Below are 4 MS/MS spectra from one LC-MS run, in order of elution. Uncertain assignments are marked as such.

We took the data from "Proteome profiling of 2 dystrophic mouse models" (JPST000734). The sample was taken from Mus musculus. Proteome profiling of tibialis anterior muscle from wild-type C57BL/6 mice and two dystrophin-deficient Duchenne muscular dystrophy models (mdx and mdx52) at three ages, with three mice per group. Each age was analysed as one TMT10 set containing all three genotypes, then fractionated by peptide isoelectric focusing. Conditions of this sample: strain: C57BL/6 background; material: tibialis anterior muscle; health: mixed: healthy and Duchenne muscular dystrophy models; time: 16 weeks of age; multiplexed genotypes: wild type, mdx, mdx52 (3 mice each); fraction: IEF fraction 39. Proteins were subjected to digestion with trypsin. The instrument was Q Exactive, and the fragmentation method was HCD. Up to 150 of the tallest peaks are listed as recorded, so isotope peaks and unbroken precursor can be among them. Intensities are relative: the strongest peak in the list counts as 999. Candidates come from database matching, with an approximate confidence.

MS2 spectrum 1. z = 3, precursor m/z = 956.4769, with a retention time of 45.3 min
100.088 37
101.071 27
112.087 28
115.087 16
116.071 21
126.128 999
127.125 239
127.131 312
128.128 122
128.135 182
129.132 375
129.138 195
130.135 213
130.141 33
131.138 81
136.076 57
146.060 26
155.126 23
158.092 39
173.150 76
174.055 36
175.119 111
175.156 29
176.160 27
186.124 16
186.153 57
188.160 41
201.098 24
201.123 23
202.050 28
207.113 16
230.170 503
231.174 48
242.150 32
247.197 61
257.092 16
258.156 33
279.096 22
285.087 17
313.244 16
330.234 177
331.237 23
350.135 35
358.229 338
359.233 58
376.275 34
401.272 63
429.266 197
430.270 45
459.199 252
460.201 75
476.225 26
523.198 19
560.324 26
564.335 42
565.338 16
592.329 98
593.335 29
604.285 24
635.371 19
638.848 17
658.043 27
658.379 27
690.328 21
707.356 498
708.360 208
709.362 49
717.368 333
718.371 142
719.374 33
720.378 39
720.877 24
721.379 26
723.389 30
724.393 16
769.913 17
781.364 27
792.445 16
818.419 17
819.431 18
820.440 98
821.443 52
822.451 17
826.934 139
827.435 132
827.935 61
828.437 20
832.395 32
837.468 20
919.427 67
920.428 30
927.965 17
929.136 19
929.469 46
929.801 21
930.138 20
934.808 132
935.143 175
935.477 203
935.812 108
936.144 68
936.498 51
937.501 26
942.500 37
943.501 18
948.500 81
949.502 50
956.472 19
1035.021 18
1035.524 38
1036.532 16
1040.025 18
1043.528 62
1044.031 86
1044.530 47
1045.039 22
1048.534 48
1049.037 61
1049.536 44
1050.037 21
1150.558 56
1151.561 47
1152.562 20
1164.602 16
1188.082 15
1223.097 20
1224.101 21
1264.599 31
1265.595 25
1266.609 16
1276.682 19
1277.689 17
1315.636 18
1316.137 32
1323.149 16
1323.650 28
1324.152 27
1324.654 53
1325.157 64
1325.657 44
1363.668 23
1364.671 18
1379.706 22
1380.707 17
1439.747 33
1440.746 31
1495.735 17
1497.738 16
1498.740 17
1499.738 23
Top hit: [+229.1629]-QAYDLQSDNM[+15.9949]YK[+229.1629]SDLQWMR at M+1 (prob. 70%); else [+229.1629]-QAYDLQSDNMYK[+229.1629]SDLQWM[+15.9949]R at M+1 (prob. 15%); else something else (prob. 15%)
These differ only in where the modification sits.
From protein: Nebulin (Neb, A0A571BF58)
Identified fragments for the leading candidate:
| m/z | ion |
|---|---|
| 126.128 | reporter ion |
| 230.170 | whole tag |
| 707.356 | b(4) |
| 129.132 | reporter ion |
| 358.229 | b(1) |
| 127.131 | reporter ion |
| 127.125 | reporter ion |
| 130.135 | reporter ion |
| 708.360 | b(4) iso1 |
| 935.477 | p-64^3 iso2 |
| 429.266 | b(2) |
| 129.138 | reporter ion |
| 128.135 | reporter ion |
| 330.234 | a(1) |
| 935.143 | p-64^3 iso1 |
| 934.808 | p-64^3 |
| 128.128 | reporter ion |
| 175.119 | y(1) |
| 935.812 | p-64^3 iso3 |
| 820.440 | b(5) |
| 592.329 | b(3) |
| 131.138 | reporter ion |
| 948.500 | b(6) |
| 401.272 | a(2) |
| 359.233 | b(1) iso1 |
| 136.076 | Y immonium |
| 1150.558 | b(8) |
| 821.443 | b(5) iso1 |
| 949.502 | b(6) iso1 |
| 709.362 | b(4) iso2 |
| 231.174 | whole tag iso1 |
| 1151.561 | b(8) iso1 |
| 430.270 | b(2) iso1 |
| 564.335 | a(3) |
| 158.092 | y(1)-17 |
| 1035.524 | b(7) |
| 350.135 | int. AYD |
| 130.141 | reporter ion |
| 1264.599 | b(9) |
| 723.389 | int. YK[+229.1629]SD |
| 593.335 | b(3) iso1 |
| 112.087 | R-17 immonium |
| 101.071 | Q immonium |
| 560.324 | int. K[+229.1629]SD |
| 1265.595 | b(9) iso1 |
| 331.237 | a(1) iso1 |
| 690.328 | b(4)-17 |
| 1152.562 | b(8) iso2 |
| 822.451 | b(5) iso2 |
| 724.393 | int. YK[+229.1629]SD iso1 |
| 792.445 | a(5) |
| 565.338 | a(3) iso1 |
| 1036.532 | b(7) iso1 |
| 1266.609 | b(9) iso2 |
| 1188.082 | b(16)^2 |

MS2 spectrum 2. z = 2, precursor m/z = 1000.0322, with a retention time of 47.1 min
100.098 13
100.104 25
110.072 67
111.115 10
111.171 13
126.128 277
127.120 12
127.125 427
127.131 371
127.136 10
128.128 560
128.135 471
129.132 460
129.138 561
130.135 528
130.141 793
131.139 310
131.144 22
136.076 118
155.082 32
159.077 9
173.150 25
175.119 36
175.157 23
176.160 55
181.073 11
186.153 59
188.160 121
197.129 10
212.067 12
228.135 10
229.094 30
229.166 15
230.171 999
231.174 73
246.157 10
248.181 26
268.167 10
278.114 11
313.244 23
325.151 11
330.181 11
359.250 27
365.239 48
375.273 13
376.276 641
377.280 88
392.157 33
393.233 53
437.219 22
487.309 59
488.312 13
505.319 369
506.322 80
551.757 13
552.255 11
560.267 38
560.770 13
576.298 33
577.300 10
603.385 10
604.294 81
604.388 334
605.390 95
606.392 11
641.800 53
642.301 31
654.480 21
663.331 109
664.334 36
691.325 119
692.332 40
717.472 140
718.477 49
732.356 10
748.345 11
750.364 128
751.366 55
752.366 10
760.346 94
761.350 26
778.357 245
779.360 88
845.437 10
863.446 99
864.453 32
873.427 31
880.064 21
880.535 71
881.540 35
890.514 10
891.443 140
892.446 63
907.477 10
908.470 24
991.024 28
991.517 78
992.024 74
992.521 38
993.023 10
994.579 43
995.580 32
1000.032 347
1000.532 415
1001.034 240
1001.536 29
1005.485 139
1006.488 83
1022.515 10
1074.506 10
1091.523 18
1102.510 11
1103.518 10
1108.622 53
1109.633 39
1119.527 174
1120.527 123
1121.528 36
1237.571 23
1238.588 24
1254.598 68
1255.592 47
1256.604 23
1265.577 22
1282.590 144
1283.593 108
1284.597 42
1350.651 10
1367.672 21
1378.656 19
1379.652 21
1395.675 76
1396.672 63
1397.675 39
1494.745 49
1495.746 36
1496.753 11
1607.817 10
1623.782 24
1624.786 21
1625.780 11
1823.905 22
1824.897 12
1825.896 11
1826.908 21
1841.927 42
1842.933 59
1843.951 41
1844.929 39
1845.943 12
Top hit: [+229.1629]-YD[-18.0106]GGSSINNYIVEK[+229.1629] (prob. 85%); else something else (prob. 15%)
Theoretical neutral mass: 1998.0464 Da
Precursor error: +1.7 ppm
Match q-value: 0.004
From protein: Titin (Ttn, A2ASS6)
Identified fragments:
| m/z | ion |
|---|---|
| 230.171 | whole tag |
| 130.141 | reporter ion |
| 376.276 | y(1) |
| 129.138 | reporter ion |
| 128.128 | reporter ion |
| 130.135 | reporter ion |
| 128.135 | reporter ion |
| 129.132 | reporter ion |
| 127.125 | reporter ion |
| 1000.532 | p^2 iso1 |
| 127.131 | reporter ion |
| 505.319 | y(2) |
| 1000.032 | p^2 |
| 604.388 | y(3) |
| 131.139 | reporter ion |
| 126.128 | reporter ion |
| 778.357 | b(6) |
| 1001.034 | p^2 iso2 |
| 1119.527 | b(9) |
| 1282.590 | b(10) |
| 717.472 | y(4) |
| 891.443 | b(7) |
| 1005.485 | b(8) |
| 750.364 | a(6) |
| 1120.527 | b(9) iso1 |
| 691.325 | b(5) |
| 136.076 | Y immonium |
| 663.331 | a(5) |
| 1283.593 | b(10) iso1 |
| 863.446 | a(7) |
| 605.390 | y(3) iso1 |
| 760.346 | b(6)-18 |
| 779.360 | b(6) iso1 |
| 377.280 | y(1) iso1 |
| 1006.488 | b(8) iso1 |
| 604.294 | b(4) |
| 506.322 | y(2) iso1 |
| 991.517 | p-17^2 |
| 1395.675 | b(11) |
| 992.024 | p-17^2 iso1 |
| 231.174 | whole tag iso1 |
| 880.535 | y(5) |
| 1254.598 | a(10) |
| 892.446 | b(7) iso1 |
| 1396.672 | b(11) iso1 |
| 487.309 | y(2)-18 |
| 751.366 | a(6) iso1 |
| 1108.622 | y(7) |
| 393.233 | b(1) |
| 718.477 | y(4) iso1 |
| 1494.745 | b(12) |
| 365.239 | a(1) |
| 1255.592 | a(10) iso1 |
| 994.579 | y(6) |
| 1284.597 | b(10) iso2 |
| 692.332 | b(5) iso1 |
| 1109.633 | y(7) iso1 |
| 1397.675 | b(11) iso2 |
| 992.521 | p-17^2 iso2 |
| 1121.528 | b(9) iso2 |
| 1495.746 | b(12) iso1 |
| 664.334 | a(5) iso1 |
| 881.540 | y(5) iso1 |
| 392.157 | int. NNY |
| 576.298 | a(4) |
| 864.453 | a(7) iso1 |
| 995.580 | y(6) iso1 |
| 873.427 | b(7)-18 |
| 229.094 | int. NN |
| 1001.536 | p^2 iso3 |
| 991.024 | p-18^2 |
| 359.250 | y(1)-17 |
| 761.350 | b(6)-18 iso1 |
| 1623.782 | b(13) |
| 1256.604 | a(10) iso2 |
| 131.144 | reporter ion |
| 1265.577 | b(10)-17 |
| 1624.786 | b(13) iso1 |
| 1379.652 | b(11)-17 iso1 |
| 1367.672 | a(11) |
| 1378.656 | b(11)-17 |
| 488.312 | y(2)-18 iso1 |
| 212.067 | int. D[-18.0106]GG |
| 127.120 | reporter ion |
| 1102.510 | b(9)-17 |
| 606.392 | y(3) iso2 |
| 1496.753 | b(12) iso2 |
| 1625.780 | b(13) iso2 |
| 278.114 | int. NY |
| 577.300 | a(4) iso1 |
| 752.366 | a(6) iso2 |
| 1103.518 | b(9)-17 iso1 |
| 127.136 | reporter ion |
| 228.135 | int. IN |
| 993.023 | p-17^2 iso3 |

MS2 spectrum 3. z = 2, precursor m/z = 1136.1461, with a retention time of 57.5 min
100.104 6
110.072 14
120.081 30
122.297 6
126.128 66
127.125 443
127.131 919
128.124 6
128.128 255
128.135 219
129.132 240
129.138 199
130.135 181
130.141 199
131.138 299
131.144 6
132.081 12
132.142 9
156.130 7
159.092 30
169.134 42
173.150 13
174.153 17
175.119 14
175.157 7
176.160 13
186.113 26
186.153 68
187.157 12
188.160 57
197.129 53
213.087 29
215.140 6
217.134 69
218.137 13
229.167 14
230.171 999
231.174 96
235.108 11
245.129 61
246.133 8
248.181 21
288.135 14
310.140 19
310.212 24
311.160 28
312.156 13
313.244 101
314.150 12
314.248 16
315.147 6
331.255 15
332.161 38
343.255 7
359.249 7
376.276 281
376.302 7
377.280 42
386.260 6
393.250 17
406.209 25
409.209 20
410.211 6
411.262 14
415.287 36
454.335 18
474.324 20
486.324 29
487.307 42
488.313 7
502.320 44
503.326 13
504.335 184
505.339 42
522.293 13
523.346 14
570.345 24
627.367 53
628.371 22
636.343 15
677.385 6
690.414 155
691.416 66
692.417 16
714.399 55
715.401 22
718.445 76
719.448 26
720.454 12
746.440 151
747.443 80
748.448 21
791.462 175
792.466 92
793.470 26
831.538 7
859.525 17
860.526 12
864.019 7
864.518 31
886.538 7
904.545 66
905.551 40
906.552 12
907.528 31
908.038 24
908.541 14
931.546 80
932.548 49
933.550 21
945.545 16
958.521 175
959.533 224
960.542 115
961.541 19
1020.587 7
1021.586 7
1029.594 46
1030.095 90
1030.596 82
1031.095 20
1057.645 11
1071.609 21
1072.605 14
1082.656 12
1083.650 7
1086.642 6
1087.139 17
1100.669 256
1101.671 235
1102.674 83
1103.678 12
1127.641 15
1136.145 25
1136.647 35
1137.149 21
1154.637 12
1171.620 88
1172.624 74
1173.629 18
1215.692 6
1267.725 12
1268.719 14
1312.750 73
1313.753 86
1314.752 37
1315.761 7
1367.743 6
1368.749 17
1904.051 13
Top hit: [+229.1629]-IPFSGK[+100.0160]PDPVITWQK[+229.1629] (prob. 90%)
Theoretical neutral mass: 2270.2717 Da
Precursor error: +2.6 ppm
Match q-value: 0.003
From protein: Titin (Ttn, A2ASS6)
Identified fragments:
| m/z | ion |
|---|---|
| 230.171 | whole tag |
| 127.131 | reporter ion |
| 127.125 | reporter ion |
| 131.138 | reporter ion |
| 376.276 | y(1) |
| 1100.669 | y(7) |
| 128.128 | reporter ion |
| 129.132 | reporter ion |
| 1101.671 | y(7) iso1 |
| 959.533 | b(6) |
| 128.135 | reporter ion |
| 129.138 | reporter ion |
| 130.141 | reporter ion |
| 504.335 | y(2) |
| 130.135 | reporter ion |
| 791.462 | y(4) |
| 690.414 | y(3) |
| 960.542 | b(6) iso1 |
| 231.174 | whole tag iso1 |
| 792.466 | y(4) iso1 |
| 1171.620 | b(8) |
| 1313.753 | y(9) iso1 |
| 1102.674 | y(7) iso2 |
| 931.546 | a(6) |
| 1172.624 | b(8) iso1 |
| 1312.750 | y(9) |
| 904.545 | y(5) |
| 126.128 | reporter ion |
| 691.416 | y(3) iso1 |
| 932.548 | a(6) iso1 |
| 377.280 | y(1) iso1 |
| 487.307 | y(2)-17 |
| 505.339 | y(2) iso1 |
| 905.551 | y(5) iso1 |
| 332.161 | int. PFS |
| 1314.752 | y(9) iso2 |
| 1136.647 | p^2 iso1 |
| 159.092 | W immonium |
| 120.081 | F immonium |
| 486.324 | y(2)-18 |
| 793.470 | y(4) iso2 |
| 1136.145 | p^2 |
| 310.212 | int. PVI |
| 1137.149 | p^2 iso2 |
| 933.550 | a(6) iso2 |
| 409.209 | int. PDPV |
| 961.541 | b(6) iso2 |
| 310.140 | int. PDP |
| 1173.629 | b(8) iso2 |
| 692.417 | y(3) iso2 |
| 1127.641 | p-17^2 |
| 411.262 | int. PVIT |
| 522.293 | int. PDPVI |
| 312.156 | int. DPV |
| 1082.656 | y(7)-18 |
| 314.150 | int. PFS-18 |
| 906.552 | y(5) iso2 |
| 1103.678 | y(7) iso3 |
| 132.142 | reporter ion iso1 |
| 359.249 | y(1)-17 |
| 1315.761 | y(9) iso3 |
| 488.313 | y(2)-17 iso1 |
| 886.538 | y(5)-18 |
| 343.255 | b(1) |
| 1215.692 | y(8) |
| 128.124 | reporter ion |
| 410.211 | int. PDPV iso1 |
| 131.144 | reporter ion |
| 1367.743 | b(10) |

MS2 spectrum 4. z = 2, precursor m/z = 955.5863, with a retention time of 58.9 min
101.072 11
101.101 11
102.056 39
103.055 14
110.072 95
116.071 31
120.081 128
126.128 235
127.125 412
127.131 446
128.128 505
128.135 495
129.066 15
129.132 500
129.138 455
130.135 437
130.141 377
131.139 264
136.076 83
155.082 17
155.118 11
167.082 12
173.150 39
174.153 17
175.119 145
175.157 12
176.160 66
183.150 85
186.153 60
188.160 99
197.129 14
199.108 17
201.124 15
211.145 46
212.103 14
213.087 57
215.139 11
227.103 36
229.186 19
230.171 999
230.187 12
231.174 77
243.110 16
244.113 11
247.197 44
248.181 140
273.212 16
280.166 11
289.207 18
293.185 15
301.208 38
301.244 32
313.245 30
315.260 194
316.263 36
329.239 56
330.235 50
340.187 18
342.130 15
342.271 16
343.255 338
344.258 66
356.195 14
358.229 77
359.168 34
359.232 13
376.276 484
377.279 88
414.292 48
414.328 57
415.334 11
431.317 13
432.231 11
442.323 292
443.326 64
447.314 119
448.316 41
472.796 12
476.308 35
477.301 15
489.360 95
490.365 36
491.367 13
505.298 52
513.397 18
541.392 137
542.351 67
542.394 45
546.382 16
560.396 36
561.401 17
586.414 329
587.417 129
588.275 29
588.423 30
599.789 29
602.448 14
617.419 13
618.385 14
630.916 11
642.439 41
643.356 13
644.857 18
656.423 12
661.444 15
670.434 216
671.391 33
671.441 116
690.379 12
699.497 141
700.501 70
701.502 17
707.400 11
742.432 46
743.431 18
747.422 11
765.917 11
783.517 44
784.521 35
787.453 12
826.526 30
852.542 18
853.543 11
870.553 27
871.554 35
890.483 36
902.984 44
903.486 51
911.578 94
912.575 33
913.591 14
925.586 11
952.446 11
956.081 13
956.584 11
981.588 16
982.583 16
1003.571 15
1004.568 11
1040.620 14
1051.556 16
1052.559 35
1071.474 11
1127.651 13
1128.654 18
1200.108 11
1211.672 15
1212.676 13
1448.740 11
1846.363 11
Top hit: none found